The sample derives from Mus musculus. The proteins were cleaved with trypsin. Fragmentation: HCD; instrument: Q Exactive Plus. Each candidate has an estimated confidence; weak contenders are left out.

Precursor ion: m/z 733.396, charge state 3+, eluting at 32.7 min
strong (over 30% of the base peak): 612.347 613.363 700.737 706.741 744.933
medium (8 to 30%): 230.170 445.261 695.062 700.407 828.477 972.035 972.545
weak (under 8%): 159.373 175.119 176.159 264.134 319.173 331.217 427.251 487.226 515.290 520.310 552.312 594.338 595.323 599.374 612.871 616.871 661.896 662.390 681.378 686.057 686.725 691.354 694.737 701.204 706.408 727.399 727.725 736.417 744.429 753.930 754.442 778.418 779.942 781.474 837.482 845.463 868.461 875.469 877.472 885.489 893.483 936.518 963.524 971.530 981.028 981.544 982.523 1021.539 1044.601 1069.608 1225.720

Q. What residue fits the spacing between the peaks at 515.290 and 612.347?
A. The spacing comes out at 97.057. That corresponds to proline (P), residue mass 97.053.

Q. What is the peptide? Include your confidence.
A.
1. [+229.1629]-TNPPTQK[+229.1629]PPS[+79.9663]PPVSGR (prob. 0.99)

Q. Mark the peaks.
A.
y1	175.119
whole tag	230.170
y3	319.173
b1	331.217
b2-H2O	427.251
b2	445.261
y9++	487.226
y5	515.290
y6-H2O	594.338
y6-NH3	595.323
y6	612.347
b7++	613.363
y10-H3PO4++	616.871
b8++	661.896
y7-H3PO4	681.378
p-H3PO4+++	700.737
p-H2O+++	727.399
p-NH3+++	727.725
b10-H3PO4++	744.933
y8-H3PO4	778.418
y13-H3PO4++	779.942
int. PPTQK[+229.1629]	781.474
y14-H3PO4++	828.477
b6	868.461
y9-H3PO4	875.469
y14++	877.472
y15-H3PO4++	885.489
b7	1225.720

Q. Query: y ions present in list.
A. y1, y3, y5, y6, y9 and y14.

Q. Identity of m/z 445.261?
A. The identity of the m/z 445.261 peak is b2: the first 2 residues (TN), charge 1+.